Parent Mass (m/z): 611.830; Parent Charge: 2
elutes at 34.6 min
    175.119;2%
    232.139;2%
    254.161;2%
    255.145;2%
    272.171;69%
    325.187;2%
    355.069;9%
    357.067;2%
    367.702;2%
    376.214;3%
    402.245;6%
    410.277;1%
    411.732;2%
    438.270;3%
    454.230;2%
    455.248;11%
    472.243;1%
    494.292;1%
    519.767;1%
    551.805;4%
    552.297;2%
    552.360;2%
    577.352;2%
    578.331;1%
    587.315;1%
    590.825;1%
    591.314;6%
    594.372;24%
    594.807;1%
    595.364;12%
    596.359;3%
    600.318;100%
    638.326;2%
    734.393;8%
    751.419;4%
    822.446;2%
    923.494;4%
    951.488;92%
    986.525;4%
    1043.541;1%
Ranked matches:
1) AIESAPPREPR, almost certain
Modified residues: none
Molecular formula: C52H87N17O17
Observed mass: 1221.645 Da
Order taken from the database: A1-I2, S4-A5, P6-R8
Matched peaks:
    175.119;2% y1
    232.139;2% ?
    254.161;2% y2-H2O
    255.145;2% y2-NH3
    272.171;69% y2
    325.187;2% ?
    355.069;9% ?
    357.067;2% ?
    367.702;2% y6-NH3(2+)
    376.214;3% y6(2+)
    402.245;6% ?
    410.277;1% ?
    411.732;2% ?
    438.270;3% ?
    454.230;2% b5-H2O
    455.248;11% y8(2+)
    472.243;1% b5
    494.292;1% ?
    519.767;1% y9(2+)
    551.805;4% ?
    552.297;2% ?
    552.360;2% ?
    577.352;2% ?
    578.331;1% ?
    587.315;1% ?
    590.825;1% ?
    591.314;6% ?
    594.372;24% ?
    594.807;1% ?
    595.364;12% ?
    596.359;3% ?
    600.318;100% ?
    638.326;2% ?
    734.393;8% y6-NH3
    751.419;4% y6
    822.446;2% b8
    923.494;4% a9
    951.488;92% b9
    986.525;4% ?
    1043.541;1% ?

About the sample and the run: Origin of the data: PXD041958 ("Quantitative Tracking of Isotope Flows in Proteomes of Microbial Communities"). Sample conditions: organism: acid mine drainage microbial community; material: biofilm; time: time point 0; setting: laboratory bioreactor, 40 °C, aerobic. The digestion used trypsin. Mass spectrometer LTQ Orbitrap Velos, fragmentation CID.